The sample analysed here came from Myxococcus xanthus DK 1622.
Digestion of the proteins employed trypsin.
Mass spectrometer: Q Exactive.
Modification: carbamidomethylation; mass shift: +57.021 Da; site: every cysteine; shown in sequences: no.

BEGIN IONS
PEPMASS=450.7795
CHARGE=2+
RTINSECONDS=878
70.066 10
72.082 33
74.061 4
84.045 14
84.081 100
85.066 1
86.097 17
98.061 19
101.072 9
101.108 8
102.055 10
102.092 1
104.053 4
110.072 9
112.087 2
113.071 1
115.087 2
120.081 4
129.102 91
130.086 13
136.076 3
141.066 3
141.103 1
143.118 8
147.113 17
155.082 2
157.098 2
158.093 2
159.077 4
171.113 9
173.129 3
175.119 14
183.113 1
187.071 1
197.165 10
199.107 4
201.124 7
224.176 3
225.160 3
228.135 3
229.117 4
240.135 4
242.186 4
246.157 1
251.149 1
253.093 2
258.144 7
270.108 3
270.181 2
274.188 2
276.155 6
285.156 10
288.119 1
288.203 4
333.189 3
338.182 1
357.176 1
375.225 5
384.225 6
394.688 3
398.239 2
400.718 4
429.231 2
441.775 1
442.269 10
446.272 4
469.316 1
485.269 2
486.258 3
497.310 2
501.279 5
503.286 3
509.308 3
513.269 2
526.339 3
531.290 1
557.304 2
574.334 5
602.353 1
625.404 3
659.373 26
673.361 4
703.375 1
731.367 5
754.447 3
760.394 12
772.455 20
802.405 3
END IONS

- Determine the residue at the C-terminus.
  K = lysine.

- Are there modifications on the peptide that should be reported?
  No reportable modification.

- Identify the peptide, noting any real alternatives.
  {"KLGVQVEK": "99%"}

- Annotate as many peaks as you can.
  72.082 V immonium, 84.045 E-H2O immonium, 84.081 K-NH3 immonium, 86.097 L/I immonium, 101.072 Q immonium, 101.108 a1, 102.055 E immonium, 129.102 y1-H2O, 130.086 y1-NH3, 147.113 y1, 224.176 b2-H2O, 225.160 b2-NH3, 242.186 b2, 258.144 y2-H2O, 270.181 internal-LGV, 276.155 y2, 285.156 internal-GVQ, 357.176 internal-QVE, 375.225 y3, 384.225 internal-GVQV, 398.239 internal-LGVQ, 441.775 p-H2O^2, 442.269 p-NH3^2, 485.269 y4-H2O, 486.258 y4-NH3, 503.286 y4, 509.308 b5-NH3, 526.339 b5, 602.353 y5, 625.404 b6, 659.373 y6, 754.447 b7, 772.455 y7

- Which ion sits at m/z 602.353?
  The signal at m/z 602.353 corresponds to y5, namely the last 5 residues (VQVEK), charge 1+.

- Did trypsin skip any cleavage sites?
  Uncut after K1; total 1.